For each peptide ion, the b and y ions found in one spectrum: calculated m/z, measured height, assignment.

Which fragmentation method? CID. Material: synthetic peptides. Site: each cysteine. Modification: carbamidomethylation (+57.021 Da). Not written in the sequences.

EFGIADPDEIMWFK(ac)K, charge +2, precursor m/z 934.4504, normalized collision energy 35
317.218 5 y2
334.140 3 b3
447.224 5 b4
464.287 12 y3
518.261 4 b5
569.784 1 y8(2+)
618.310 4 y9(2+)
633.288 11 b6
650.366 18 y4
675.824 2 y10(2+)
711.342 2 y11(2+)
767.884 2 y12(2+)
781.407 20 y5
796.395 12 y13(2+)
845.368 3 b8
861.398 1 b14(2+)
869.929 2 y14(2+)
894.491 9 y6
974.410 3 b9
1023.533 8 y7
1087.494 8 b10
1138.560 2 y8
1218.535 8 b11
1235.613 100 y9
1350.640 52 y10
1404.614 10 b12
1421.677 53 y11
1534.761 2 y12
1551.682 4 b13
1591.782 2 y13
1721.788 6 b14

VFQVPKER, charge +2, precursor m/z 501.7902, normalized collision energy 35
175.119 10 y1
247.144 12 b2
265.158 3 y4(2+)
304.162 3 y2
314.692 2 y5(2+)
375.203 42 b3
378.722 20 y6(2+)
432.257 3 y3
452.256 41 y7(2+)
474.271 23 b4
529.309 100 y4
571.324 2 b5
628.378 38 y5
699.419 3 b6
756.436 39 y6
828.461 7 b7

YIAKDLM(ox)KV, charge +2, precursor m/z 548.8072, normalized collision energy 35
246.181 10 y2
277.155 35 b2
348.192 8 b3
375.215 2 y6(2+)
393.217 4 y3
410.733 38 y7(2+)
426.220 2 b7(2+)
467.276 22 y8(2+)
476.287 8 b4
490.268 24 b8(2+)
506.301 24 y4
591.314 27 b5
621.328 22 y5
704.398 16 b6
749.423 17 y6
820.460 100 y7
851.433 28 b7
933.544 2 y8
979.528 3 b8

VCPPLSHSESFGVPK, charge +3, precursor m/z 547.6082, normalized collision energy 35
260.106 9 b2
642.833 2 y12(2+)
691.359 100 y13(2+)

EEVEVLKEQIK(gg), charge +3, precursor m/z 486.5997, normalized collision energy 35
251.653 2 y3(2+)
259.092 1 b2
261.156 43 y1
316.174 3 y4(2+)
374.240 19 y2
380.222 59 y5(2+)
436.764 100 y6(2+)
478.750 1 b8(2+)
502.298 2 y3
542.780 4 b9(2+)
550.819 39 y8(2+)
599.322 4 b10(2+)
600.353 17 y9(2+)
631.341 4 y4
699.356 1 b6
759.436 5 y5
872.520 1 y6

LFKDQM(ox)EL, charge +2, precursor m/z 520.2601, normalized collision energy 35
261.160 28 b2
389.255 6 b3
390.184 5 y6(2+)
408.180 10 y3
454.713 42 b7(2+)
463.718 6 y7(2+)
504.282 9 b4
536.238 4 y4
632.340 7 b5
651.265 14 y5
779.376 100 b6
908.418 11 b7
926.429 14 y7

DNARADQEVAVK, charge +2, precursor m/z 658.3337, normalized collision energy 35
230.077 3 b2
246.181 11 y2
301.114 1 b3
317.218 15 y3
416.287 23 y4
430.230 1 y8(2+)
450.694 15 b8(2+)
457.215 5 b4
500.228 26 b9(2+)
508.280 2 y9(2+)
528.253 8 b5
535.747 20 b10(2+)
543.799 3 y10(2+)
545.329 6 y5
585.281 4 b11(2+)
600.820 100 y11(2+)
643.279 54 b6
673.388 25 y6
771.338 10 b7
788.415 2 y7
859.452 9 y8
900.381 46 b8
999.449 35 b9
1070.486 63 b10
1169.555 54 b11

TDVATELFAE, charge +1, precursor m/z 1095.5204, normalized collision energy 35
479.250 1 y4
608.293 3 y5
617.278 9 b6
709.340 5 y6
730.362 26 b7
780.377 3 y7
877.430 85 b8
879.446 3 y8
948.467 100 b9